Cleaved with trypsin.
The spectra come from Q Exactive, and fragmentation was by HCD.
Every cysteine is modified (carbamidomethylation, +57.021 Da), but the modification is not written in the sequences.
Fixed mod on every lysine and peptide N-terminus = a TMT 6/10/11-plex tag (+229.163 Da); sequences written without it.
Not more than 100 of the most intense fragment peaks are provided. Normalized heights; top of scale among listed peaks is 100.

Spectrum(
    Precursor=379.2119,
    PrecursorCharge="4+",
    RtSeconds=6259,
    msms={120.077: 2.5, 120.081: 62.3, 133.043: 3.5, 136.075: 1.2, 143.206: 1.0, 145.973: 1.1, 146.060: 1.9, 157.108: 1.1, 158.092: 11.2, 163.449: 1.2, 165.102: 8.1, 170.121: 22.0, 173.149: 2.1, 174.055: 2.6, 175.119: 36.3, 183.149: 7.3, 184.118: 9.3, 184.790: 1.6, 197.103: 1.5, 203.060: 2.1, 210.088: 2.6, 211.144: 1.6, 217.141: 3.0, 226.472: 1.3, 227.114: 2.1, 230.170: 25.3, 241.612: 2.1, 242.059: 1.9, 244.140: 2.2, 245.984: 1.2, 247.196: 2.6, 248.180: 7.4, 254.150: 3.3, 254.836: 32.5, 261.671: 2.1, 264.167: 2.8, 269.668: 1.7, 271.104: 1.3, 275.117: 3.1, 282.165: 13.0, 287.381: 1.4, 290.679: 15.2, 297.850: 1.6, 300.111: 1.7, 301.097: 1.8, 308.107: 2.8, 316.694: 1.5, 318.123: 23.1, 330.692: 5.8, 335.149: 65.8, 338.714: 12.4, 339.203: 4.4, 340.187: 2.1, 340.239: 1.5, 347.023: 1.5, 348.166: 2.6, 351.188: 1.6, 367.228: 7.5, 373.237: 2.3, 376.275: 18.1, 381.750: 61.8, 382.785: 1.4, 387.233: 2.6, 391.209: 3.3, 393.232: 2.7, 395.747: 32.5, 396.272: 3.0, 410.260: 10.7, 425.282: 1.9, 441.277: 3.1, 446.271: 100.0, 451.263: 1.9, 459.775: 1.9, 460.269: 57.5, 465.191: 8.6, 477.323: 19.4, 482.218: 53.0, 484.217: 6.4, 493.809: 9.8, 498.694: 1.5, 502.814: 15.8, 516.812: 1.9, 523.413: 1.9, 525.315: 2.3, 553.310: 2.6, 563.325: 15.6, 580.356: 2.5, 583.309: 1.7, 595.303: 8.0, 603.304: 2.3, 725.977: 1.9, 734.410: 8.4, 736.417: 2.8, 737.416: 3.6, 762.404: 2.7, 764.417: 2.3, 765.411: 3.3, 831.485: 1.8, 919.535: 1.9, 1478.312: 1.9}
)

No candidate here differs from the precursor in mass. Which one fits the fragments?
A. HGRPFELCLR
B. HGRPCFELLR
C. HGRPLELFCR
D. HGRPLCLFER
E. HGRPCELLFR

HGRPLELFCR, option C.

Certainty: near certain
Fragment assignments:
175.119: y1
335.149: y2
482.218: y3
241.612: y3 2+
595.303: y4
367.228: b1
184.118: b1 2+
580.356: b3
290.679: b3 2+
339.203: b4 2+
226.472: b4 3+
395.747: b5 2+
264.167: b5 3+
919.535: b6
460.269: b6 2+
516.812: b7 2+
157.108: y1-H2O
158.092: y1-NH3
318.123: y2-NH3
465.191: y3-NH3
563.325: b3-NH3
282.165: b3-NH3 2+
330.692: b4-NH3 2+
387.233: b5-NH3 2+
451.263: b6-H2O 2+
183.149: int(PL-CO)
211.144: int(PL)
308.107: int(FC)
340.187: int(PLE)
120.081: Imm-F
133.043: Imm-C(cam)
230.170: cleaved tag